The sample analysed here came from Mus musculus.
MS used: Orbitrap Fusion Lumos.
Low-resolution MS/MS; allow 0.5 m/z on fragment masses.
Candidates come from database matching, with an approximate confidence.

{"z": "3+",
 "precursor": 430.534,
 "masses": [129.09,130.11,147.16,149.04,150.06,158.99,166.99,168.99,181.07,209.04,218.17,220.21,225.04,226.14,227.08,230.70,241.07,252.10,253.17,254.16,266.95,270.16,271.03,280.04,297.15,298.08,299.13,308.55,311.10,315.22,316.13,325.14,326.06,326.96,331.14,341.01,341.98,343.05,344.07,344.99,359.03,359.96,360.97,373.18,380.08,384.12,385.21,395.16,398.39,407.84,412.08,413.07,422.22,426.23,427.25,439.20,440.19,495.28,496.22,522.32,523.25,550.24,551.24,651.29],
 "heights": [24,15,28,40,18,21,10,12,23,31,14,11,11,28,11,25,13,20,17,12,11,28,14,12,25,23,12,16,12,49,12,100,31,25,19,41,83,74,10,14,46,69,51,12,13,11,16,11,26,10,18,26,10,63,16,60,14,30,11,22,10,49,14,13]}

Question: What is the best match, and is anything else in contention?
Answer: {"EGRPQEPT[Phospho]PAK": "confident, 99%"}

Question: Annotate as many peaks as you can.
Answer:
y1	147.16
y2	218.17
y5++ or y3-H2O	297.15
y3	315.22
b3-H2O	325.14
b4-H2O	422.22
b8-H3PO4++	439.20

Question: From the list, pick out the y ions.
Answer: y1, y2 and y3.

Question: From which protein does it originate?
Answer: Serine/arginine repetitive matrix protein 2 (Srrm2, Q8BTI8), residues 2546 to 2556.